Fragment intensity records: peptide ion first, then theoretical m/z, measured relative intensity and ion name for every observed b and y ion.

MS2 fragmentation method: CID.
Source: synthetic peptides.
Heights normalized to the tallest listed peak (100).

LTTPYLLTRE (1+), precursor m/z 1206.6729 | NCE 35
405.209   3 y3
413.239   1 b4
518.293   5 y4
576.303   2 b5
631.377   9 y5
689.387   7 b6
794.441   3 y6
802.471   4 b7
891.493   46 y7
903.519   2 b8
992.541   14 y8
1059.620   100 b9
1093.589   5 y9

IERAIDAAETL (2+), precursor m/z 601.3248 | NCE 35
233.150   20 y2
243.134   2 b2
362.192   5 y3
385.214   33 b7(2+)
399.235   3 b3
420.732   1 b8(2+)
433.229   2 y4
470.272   44 b4
480.261   2 y9(2+)
485.254   9 b9(2+)
504.266   4 y5
535.777   100 b10(2+)
544.783   7 y10(2+)
583.356   50 b5
619.293   5 y6
698.383   7 b6
732.377   1 y7
769.420   13 b7
803.415   2 y8
840.457   23 b8
959.516   1 y9
969.500   42 b9
1070.548   8 b10
1088.558   1 y10

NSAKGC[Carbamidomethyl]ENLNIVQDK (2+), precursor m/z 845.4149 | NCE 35
262.140   5 y2
273.119   6 b3
374.158   2 b7(2+)
390.198   10 y3
401.214   3 b4
415.243   1 y7(2+)
431.180   1 b8(2+)
458.236   4 b5
472.264   1 y8(2+)
487.722   2 b9(2+)
489.267   30 y4
536.785   1 y9(2+)
544.743   3 b10(2+)
601.285   8 b11(2+)
602.351   12 y5
616.801   1 y10(2+)
618.266   4 b6
645.311   1 y11(2+)
650.819   1 b12(2+)
709.359   39 y12(2+)
716.394   21 y6
744.877   39 y13(2+)
747.309   10 b7
772.362   10 b14(2+)
788.393   24 y14(2+)
829.478   13 y7
861.352   4 b8
943.521   21 y8
974.436   9 b9
1072.563   14 y9
1088.479   9 b10
1201.563   25 b11
1232.594   17 y10
1289.615   100 y11
1300.631   26 b12
1417.710   11 y12
1428.690   13 b13
1488.748   2 y13
1543.717   12 b14

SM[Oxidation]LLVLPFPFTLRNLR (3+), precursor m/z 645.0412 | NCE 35
235.075   14 b2
288.203   1 y2
336.219   1 y5(2+)
348.159   26 b3
386.743   1 y6(2+)
402.246   1 y3
460.277   1 y7(2+)
461.243   19 b4
508.804   1 y8(2+)
558.347   1 y4
560.311   20 b5
582.338   2 y9(2+)
630.864   48 y10(2+)
673.395   13 b6
687.406   58 y11(2+)
736.940   81 y12(2+)
766.439   1 b13(2+)
770.448   1 b7
772.479   1 y6
793.482   100 y13(2+)
823.460   1 b14(2+)
917.516   1 b8
919.547   1 y7
923.542   1 y15(2+)
1014.569   1 b9
1016.600   1 y8
1161.638   1 b10
1163.668   1 y9
1260.721   1 y10
1375.769   1 b12
1531.870   1 b13

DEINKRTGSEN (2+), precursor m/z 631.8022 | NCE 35
245.077   19 b2
262.103   5 y2
332.156   1 y6(2+)
349.135   3 y3
358.161   7 b3
396.204   3 y7(2+)
406.157   3 y4
429.227   13 b7(2+)
453.225   15 y8(2+)
472.204   7 b4
501.254   27 b9(2+)
507.205   6 y5
509.767   22 y9(2+)
565.775   85 b10(2+)
574.289   100 y10(2+)
600.299   9 b5
663.306   18 y6
756.400   25 b6
791.401   15 y7
857.448   8 b7
905.444   20 y8
914.469   4 b8
1001.501   71 b9
1018.528   9 y9
1130.544   48 b10

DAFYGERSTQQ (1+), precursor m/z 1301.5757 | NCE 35
376.183   1 y3
463.215   1 y4
497.203   1 b4
554.225   1 b5
619.316   7 y5
683.267   1 b6
748.358   1 y6
805.380   2 y7
839.368   5 b7
926.400   1 b8
968.443   2 y8
1027.448   2 b9
1115.512   3 y9
1155.506   12 b10
1186.549   100 y10

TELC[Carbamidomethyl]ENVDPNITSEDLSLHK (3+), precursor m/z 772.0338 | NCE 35
231.098   14 b2
284.172   6 y2
299.190   1 y5(2+)
344.182   12 b3
397.256   3 y3
421.224   1 y7(2+)
484.288   7 y4
504.212   13 b4
515.264   6 y9(2+)
571.806   8 y10(2+)
597.372   8 y5
633.255   7 b5
677.354   67 y12(2+)
712.399   6 y6
734.868   93 y13(2+)
747.298   7 b6
784.402   15 y14(2+)
841.423   76 y15(2+)
841.441   76 y7
846.366   19 b7
905.945   80 y16(2+)
928.473   12 y8
961.393   14 b8
985.960   100 y17(2+)
1029.521   18 y9
1058.446   9 b9
1084.494   9 b19(2+)
1107.023   2 y19(2+)
1142.605   4 y10
1172.489   4 b10
1256.648   1 y11
1285.573   5 b11
1353.701   16 y12
1468.728   2 y13

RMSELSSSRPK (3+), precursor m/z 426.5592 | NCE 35
147.113   8 y1
188.094   1 b3(2+)
244.153   11 y4(2+)
244.166   11 y2
252.615   2 b4(2+)
287.669   27 y5(2+)
288.149   27 b2
309.157   6 b5(2+)
331.185   61 y6(2+)
352.673   26 b6(2+)
375.181   4 b3
387.727   39 y7(2+)
396.189   13 b7(2+)
400.267   15 y3
452.248   3 y8(2+)
487.299   37 y4
495.764   14 y9(2+)
504.223   100 b4
517.756   26 b9(2+)
566.282   20 b10(2+)
574.331   77 y5
617.308   50 b5
661.363   48 y6
704.340   9 b6
774.447   2 y7
791.372   1 b7
878.404   1 b8
903.489   1 y8

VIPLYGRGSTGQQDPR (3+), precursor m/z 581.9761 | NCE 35
175.119   1 y1
194.103   1 y3(2+)
213.160   6 b2
272.172   13 y2
310.213   1 b3
350.672   1 y6(2+)
387.199   1 y3
400.245   1 b7(2+)
401.196   1 y7(2+)
423.297   1 b4
444.712   1 y8(2+)
472.272   1 b9(2+)
473.223   1 y9(2+)
515.257   1 y4
522.795   1 b10(2+)
551.273   1 y10(2+)
551.306   1 b11(2+)
615.336   1 b12(2+)
643.316   1 y5
643.381   1 b6
661.316   3 y12(2+)
679.365   1 b13(2+)
700.337   1 y6
717.858   1 y13(2+)
736.878   13 b14(2+)
766.384   100 y14(2+)
785.405   1 b15(2+)
799.482   1 b7
801.385   1 y7
856.504   1 b8
888.417   1 y8
943.536   1 b9
945.438   1 y9
1044.584   1 b10
1101.605   1 b11
1229.664   1 b12
1472.749   1 b14

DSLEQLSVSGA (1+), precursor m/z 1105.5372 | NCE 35
316.150   1 b3
333.177   1 y4
420.209   1 y5
445.193   1 b4
533.293   3 y6
573.251   2 b5
661.352   4 y7
686.336   18 b6
773.368   13 b7
790.394   2 y8
872.436   52 b8
903.478   3 y9
959.468   32 b9
990.510   100 y10
1016.490   22 b10